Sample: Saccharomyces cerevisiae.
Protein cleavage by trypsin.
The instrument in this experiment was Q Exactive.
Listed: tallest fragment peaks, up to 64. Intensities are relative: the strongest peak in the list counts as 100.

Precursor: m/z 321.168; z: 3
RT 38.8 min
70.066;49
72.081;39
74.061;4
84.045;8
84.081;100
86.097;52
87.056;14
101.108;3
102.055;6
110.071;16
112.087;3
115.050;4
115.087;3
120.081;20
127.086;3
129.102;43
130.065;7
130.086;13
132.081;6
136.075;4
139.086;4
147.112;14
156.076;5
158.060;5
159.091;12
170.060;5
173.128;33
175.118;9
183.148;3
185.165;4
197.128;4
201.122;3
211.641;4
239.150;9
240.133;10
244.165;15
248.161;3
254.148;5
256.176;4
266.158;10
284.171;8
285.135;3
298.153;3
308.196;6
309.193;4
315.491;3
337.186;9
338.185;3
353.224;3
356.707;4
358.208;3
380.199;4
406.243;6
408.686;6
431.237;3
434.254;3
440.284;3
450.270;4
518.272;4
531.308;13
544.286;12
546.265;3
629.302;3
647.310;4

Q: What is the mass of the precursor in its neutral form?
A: Neutral mass: 960.482 Da; formula: (m/z − 1.00728) × 3.

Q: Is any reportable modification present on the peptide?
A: No, none to report.

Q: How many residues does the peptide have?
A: 7 residues.

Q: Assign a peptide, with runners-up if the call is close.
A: KWESFHK (prob. 98%)

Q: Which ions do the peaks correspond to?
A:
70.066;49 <n/a>
72.081;39 <n/a>
74.061;4 <y1++>
84.045;8 <imm(E-H2O)>
84.081;100 <imm(K-NH3)>
86.097;52 <n/a>
87.056;14 <n/a>
101.108;3 <a1+>
102.055;6 <imm(E)>
110.071;16 <imm(H)>
112.087;3 <n/a>
115.050;4 <n/a>
115.087;3 <n/a>
120.081;20 <imm(F)>
127.086;3 <n/a>
129.102;43 <y1-H2O+>
130.065;7 <n/a>
130.086;13 <y1-NH3+>
132.081;6 <n/a>
136.075;4 <n/a>
139.086;4 <n/a>
147.112;14 <y1+>
156.076;5 <n/a>
158.060;5 <n/a>
159.091;12 <imm(W)>
170.060;5 <n/a>
173.128;33 <n/a>
175.118;9 <n/a>
183.148;3 <n/a>
185.165;4 <n/a>
197.128;4 <n/a>
201.122;3 <n/a>
211.641;4 <n/a>
239.150;9 <n/a>
240.133;10 <n/a>
244.165;15 <n/a>
248.161;3 <n/a>
254.148;5 <n/a>
256.176;4 <n/a>
266.158;10 <y2-H2O+>
284.171;8 <y2+>
285.135;3 <n/a>
298.153;3 <b2-NH3+>
308.196;6 <n/a>
309.193;4 <n/a>
315.491;3 <p-NH3+++>
337.186;9 <n/a>
338.185;3 <n/a>
353.224;3 <n/a>
356.707;4 <n/a>
358.208;3 <n/a>
380.199;4 <n/a>
406.243;6 <n/a>
408.686;6 <y6-NH3++>
431.237;3 <y3+>
434.254;3 <n/a>
440.284;3 <n/a>
450.270;4 <n/a>
518.272;4 <y4+>
531.308;13 <n/a>
544.286;12 <n/a>
546.265;3 <n/a>
629.302;3 <y5-H2O+>
647.310;4 <y5+>

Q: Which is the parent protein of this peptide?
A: Alanine aminotransferase, mitochondrial (ALT1, P52893), residues 578 to 584.

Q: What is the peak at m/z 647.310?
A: The peak at m/z 647.310 belongs to y5+, i.e. the last 5 residues (ESFHK), charge 1+.